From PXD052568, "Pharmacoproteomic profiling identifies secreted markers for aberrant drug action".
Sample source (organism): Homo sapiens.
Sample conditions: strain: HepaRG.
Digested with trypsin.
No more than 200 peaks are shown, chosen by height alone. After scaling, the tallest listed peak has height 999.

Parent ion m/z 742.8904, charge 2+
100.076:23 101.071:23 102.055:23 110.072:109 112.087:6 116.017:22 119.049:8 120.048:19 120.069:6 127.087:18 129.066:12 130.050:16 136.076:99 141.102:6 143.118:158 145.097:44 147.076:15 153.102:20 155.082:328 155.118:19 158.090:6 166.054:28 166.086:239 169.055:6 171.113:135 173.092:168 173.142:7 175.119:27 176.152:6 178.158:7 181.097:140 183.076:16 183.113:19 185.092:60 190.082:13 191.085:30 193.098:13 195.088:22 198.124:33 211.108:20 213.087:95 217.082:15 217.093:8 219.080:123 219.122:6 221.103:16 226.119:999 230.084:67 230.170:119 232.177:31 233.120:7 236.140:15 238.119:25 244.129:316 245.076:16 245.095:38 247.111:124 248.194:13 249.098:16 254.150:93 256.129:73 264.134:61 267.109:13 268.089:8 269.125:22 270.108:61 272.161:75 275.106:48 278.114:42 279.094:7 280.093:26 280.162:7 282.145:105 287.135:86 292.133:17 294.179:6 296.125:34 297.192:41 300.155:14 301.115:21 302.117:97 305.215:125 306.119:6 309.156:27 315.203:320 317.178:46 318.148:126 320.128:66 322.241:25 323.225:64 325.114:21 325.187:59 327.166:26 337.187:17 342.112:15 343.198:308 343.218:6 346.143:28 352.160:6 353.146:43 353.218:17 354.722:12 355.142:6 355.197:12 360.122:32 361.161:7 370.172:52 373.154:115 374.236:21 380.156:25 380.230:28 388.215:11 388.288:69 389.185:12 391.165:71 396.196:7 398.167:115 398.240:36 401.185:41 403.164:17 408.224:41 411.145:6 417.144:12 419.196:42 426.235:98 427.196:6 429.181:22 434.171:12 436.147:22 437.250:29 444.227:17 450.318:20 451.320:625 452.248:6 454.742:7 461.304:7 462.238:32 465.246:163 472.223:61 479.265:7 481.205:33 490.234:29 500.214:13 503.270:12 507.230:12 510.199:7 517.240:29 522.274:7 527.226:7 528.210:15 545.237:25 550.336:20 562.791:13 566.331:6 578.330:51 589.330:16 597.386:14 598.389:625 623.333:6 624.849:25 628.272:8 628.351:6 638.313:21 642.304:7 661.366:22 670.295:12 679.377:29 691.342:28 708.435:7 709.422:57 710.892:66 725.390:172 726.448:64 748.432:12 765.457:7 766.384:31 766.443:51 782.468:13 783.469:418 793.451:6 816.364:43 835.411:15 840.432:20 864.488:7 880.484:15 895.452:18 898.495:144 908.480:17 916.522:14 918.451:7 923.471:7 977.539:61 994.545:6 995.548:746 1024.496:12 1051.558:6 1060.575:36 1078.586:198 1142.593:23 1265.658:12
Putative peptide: ATAVM[+15.9949]PDGQFK[+304.2071] - very high, 99%
Mods: oxidation on M5 and a TMTpro tag on K11
Monoisotopic mass: 1483.7666 Da
Precursor error: -0.2 ppm
Explained intensity: 62%
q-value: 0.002
Source protein: Peroxiredoxin-1 (PRDX1, Q06830)
Residues: 17-27
Organism: Homo sapiens
Observed mass: 1483.766 Da
What each peak is: 226.119 b3-H2O, 995.548 y6, 451.320 y1, 598.389 y2, 783.469 y4, 155.082 b2-H2O, 315.203 a4, 244.129 b3, 343.198 b4, 1078.586 y7-CH4SO, 173.092 b2, 143.118 internal AV-CO, 898.495 y5, 171.113 internal AV, 318.148 internal AVM[+15.9949], 305.215 intact tag, 247.111 internal VM[+15.9949], 398.167 internal PDGQ, 426.235 b5-CH4SO, 213.087 internal PD, 254.150 internal TAV-H2O, 272.161 internal TAV, 710.892 p-CH4SO^2+, 726.448 y3, 977.539 y6-H2O, 270.108 internal PDG, 472.223 b5-H2O, 185.092 internal PD-CO, 325.187 b4-H2O, 709.422 y3-NH3, 766.443 y4-NH3, 145.097 a2, 419.196 internal TAVM[+15.9949], 245.095 internal M[+15.9949]P, 360.122 internal M[+15.9949]PD, 462.238 a5, 490.234 b5, 545.237 internal PDGQF, 1142.593 y7, 101.071 immonium Q, 638.313 b7-CH4SO, 301.115 internal DGQ, 880.484 y5-H2O, 562.791 y7-H2O^2+, 417.144 internal M[+15.9949]PDG, 708.435 y3-H2O, 765.457 y4-H2O